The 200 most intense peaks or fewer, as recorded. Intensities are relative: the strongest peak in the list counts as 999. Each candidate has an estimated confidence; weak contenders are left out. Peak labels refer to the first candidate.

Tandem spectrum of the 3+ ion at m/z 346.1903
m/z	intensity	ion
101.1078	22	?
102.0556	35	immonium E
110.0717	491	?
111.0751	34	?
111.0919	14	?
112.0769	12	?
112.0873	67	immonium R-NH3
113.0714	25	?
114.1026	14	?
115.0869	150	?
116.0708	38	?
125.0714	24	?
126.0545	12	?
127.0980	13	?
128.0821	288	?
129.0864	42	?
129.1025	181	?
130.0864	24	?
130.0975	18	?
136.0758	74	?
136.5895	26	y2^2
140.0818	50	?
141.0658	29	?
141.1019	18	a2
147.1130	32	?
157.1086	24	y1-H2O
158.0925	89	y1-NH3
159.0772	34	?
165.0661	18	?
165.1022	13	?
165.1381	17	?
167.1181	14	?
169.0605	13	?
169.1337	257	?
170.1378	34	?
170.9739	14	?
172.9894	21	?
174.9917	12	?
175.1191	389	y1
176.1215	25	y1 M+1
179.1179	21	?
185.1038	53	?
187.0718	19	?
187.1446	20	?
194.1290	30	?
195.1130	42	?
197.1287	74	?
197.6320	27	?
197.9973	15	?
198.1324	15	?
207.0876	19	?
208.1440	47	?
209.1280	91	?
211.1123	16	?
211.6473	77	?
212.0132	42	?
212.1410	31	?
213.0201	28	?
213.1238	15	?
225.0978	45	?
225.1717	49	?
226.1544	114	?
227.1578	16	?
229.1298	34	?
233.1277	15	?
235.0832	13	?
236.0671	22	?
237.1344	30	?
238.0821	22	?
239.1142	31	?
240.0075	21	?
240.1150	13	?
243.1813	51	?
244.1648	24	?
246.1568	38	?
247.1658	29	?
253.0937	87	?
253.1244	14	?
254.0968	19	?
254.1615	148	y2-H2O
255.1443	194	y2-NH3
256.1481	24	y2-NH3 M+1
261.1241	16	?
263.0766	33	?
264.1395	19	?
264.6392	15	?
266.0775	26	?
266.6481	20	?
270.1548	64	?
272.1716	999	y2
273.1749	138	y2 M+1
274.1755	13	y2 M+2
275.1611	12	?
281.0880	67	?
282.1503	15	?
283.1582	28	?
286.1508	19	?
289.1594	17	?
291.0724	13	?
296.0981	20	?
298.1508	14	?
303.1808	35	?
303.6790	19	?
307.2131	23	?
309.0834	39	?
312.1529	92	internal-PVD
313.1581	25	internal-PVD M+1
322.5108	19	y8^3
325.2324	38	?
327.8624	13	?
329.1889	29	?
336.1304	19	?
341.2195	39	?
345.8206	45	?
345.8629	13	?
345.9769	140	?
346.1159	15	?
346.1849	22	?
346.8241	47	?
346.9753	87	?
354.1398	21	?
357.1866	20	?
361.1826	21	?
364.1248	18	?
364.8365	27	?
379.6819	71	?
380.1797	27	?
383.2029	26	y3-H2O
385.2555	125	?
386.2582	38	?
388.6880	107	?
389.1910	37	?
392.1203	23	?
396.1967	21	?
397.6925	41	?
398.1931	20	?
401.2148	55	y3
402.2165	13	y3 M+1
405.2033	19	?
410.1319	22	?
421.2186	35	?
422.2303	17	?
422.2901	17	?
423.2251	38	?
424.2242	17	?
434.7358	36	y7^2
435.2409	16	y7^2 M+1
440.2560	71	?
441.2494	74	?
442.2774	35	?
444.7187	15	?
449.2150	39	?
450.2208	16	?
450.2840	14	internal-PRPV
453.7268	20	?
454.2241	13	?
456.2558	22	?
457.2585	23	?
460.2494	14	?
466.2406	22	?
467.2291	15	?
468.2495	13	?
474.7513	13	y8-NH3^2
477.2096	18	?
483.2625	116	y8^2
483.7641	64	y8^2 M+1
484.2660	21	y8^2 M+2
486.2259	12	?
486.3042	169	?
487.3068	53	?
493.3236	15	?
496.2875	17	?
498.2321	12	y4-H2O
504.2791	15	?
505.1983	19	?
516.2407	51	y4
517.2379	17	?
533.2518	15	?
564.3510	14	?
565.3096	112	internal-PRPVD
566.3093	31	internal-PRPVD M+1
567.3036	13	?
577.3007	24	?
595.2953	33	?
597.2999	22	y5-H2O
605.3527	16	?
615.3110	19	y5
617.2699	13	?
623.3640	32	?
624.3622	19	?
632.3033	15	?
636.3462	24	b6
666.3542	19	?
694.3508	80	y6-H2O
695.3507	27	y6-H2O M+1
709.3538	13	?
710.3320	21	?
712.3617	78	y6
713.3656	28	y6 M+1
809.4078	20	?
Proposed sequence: APRPVDEPR - confident, 99%
Modifications: none | Monoisotopic mass: 1035.5461 Da | Mass error: +2.8 ppm | Matched intensity: 34% | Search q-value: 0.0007 | Observed mass: 1035.549 Da | Residues the ladder does not order: none

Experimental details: Protease used: trypsin. Run on Q Exactive HF, fragmented with HCD.